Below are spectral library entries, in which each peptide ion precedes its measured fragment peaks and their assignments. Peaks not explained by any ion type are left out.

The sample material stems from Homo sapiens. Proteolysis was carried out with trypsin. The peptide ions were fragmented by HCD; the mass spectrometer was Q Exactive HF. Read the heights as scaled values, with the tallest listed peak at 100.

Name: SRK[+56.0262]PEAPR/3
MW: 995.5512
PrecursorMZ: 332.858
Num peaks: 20
70.066 100 P immonium
112.087 5 R-NH3 immonium
175.120 32 y1
214.635 20 b3²⁺
227.112 16 b2-NH3
244.141 22 b2
255.146 15 y2-NH3
272.172 50 y2
276.150 10 y5-H2O²⁺
285.158 9 y5²⁺
327.682 6 b5²⁺
343.210 36 y3
363.198 4 b6²⁺
400.268 19 a3
428.261 64 b3
446.261 4 y7-H2O²⁺
454.240 33 y4-H2O
472.252 22 y4
569.304 13 y5
654.359 11 b5
Confidence: very likely, 90%

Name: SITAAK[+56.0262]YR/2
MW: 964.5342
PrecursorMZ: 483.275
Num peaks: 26
74.061 6 T immonium
86.097 18 L/I immonium
136.076 3 Y immonium
145.098 12 internal TA-CO
155.082 1 internal TA-H2O
173.094 10 internal TA
173.129 100 a2
175.120 10 y1
201.124 24 b2
256.166 2 internal AK[+56.0262]
284.161 5 b3-H2O
297.175 2 y4²⁺
302.172 4 b3
321.156 1 y2-NH3
327.205 2 internal AAK[+56.0262]
332.695 2 y5²⁺
338.183 6 y2
355.201 3 b4-H2O
374.214 2 y6-H2O²⁺
383.217 1 y6²⁺
428.253 2 internal TAAK[+56.0262]
522.305 9 y3
593.342 31 y4
664.380 25 y5
748.406 1 y6-NH3
765.427 72 y6
Confidence: very likely, 90%

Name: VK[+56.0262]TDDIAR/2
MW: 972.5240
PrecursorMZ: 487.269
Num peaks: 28
72.082 71 V immonium
86.097 3 L/I immonium
112.087 1 R-NH3 immonium
157.134 5 internal IA-CO
158.093 1 y1-NH3
175.119 17 y1
185.129 3 internal IA
189.087 3 internal TD-CO
217.082 3 internal TD
229.130 2 y2-NH3
246.157 4 y2
258.183 2 internal K[+56.0262]T-CO
267.171 8 b2-NH3
284.197 20 b2
286.177 3 internal K[+56.0262]T
332.110 3 internal TDD
342.216 1 y3-NH3
359.241 16 y3
385.245 3 b3
428.729 8 y7-H2O²⁺
437.736 14 y7²⁺
474.267 15 y4
478.266 5 parent-H2O²⁺
516.230 2 internal K[+56.0262]TDD
589.295 18 y5
690.343 100 y6
856.449 3 y7-H2O
874.464 16 y7
Confidence: very likely, 90%